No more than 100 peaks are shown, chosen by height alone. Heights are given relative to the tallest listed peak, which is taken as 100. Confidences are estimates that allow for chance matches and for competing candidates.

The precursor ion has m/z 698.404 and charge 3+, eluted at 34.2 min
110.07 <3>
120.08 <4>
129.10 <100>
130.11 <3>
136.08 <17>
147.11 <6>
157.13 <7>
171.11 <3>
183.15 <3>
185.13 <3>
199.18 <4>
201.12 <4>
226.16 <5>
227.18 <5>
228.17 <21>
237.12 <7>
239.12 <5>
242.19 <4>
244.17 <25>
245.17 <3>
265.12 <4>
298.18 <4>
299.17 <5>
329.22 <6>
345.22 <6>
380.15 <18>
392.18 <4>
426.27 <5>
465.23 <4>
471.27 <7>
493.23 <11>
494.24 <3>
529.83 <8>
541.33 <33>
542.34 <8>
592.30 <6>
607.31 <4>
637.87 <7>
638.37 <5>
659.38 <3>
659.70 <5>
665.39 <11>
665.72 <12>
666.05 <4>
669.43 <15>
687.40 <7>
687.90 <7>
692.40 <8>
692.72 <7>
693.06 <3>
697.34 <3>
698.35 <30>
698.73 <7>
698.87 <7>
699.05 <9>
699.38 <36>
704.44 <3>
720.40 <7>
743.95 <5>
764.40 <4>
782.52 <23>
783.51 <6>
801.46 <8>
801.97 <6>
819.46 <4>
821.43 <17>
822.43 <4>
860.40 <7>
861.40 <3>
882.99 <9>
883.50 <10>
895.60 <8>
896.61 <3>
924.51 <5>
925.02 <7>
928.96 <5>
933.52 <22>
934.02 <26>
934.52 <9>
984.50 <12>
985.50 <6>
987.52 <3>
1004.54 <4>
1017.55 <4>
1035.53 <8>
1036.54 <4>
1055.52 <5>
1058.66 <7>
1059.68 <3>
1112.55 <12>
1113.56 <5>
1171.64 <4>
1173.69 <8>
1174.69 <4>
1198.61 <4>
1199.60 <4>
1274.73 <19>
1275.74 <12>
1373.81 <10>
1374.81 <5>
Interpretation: VKTYDIVTDYILKPVTPK (very strong)
From protein: Response regulator receiver (Celly_1089, F0REW3)
Precursor neutral mass: 2092.190 Da
Order not fixed by the main ion series: V1-K2, P14-V15
Peak assignments: 147.11 y1, 244.17 y2, 345.22 y3, 541.33 y5, 669.43 y6, 782.52 y7, 895.60 y8, 1058.66 y9, 529.83 y9²⁺, 1173.69 y10, 1274.73 y11, 637.87 y11²⁺, 1373.81 y12, 687.40 y12²⁺, 743.95 y13²⁺, 801.46 y14²⁺, 882.99 y15²⁺, 933.52 y16²⁺, 228.17 b2, 329.22 b3, 607.31 b5, 720.40 b6, 819.46 b7, 1035.53 b9, 1198.61 b10, 129.10 y1-H2O, 226.16 y2-H2O, 426.27 y4-H2O, 924.51 y16-H2O²⁺, 925.02 y16-NH3²⁺, 692.40 parent-H2O³⁺, 692.72 parent-NH3³⁺, 199.18 int IL-CO, 201.12 int VT, 227.18 int IL, 237.12 int TY-CO, 242.19 int LK, 265.12 int TY, 298.18 int PVT, 380.15 int TYD, 392.18 int YDI, 493.23 int TYDI, 136.08 imm. Y, 130.11 y1-H2O+i, 245.17 y2+i, 494.24 int TYDI+i, 542.34 y5+i, 638.37 y11²⁺+i, 687.90 y12²⁺+i, 693.06 parent-NH3³⁺+i, 883.50 y15²⁺+i, 896.61 y8+i, 934.02 y16²⁺+i, 934.52 y16²⁺+2i, 1174.69 y10+i, 1199.60 b10+i, 1275.74 y11+i, 1374.81 y12+i

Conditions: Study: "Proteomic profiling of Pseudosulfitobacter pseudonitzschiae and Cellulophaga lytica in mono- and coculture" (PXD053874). Organisms in this study: Cellulophaga lytica and Pseudosulfitobacter pseudonitzschiae. The peptides come from proteins digested with trypsin. Acquisition: HCD on Orbitrap Exploris 480.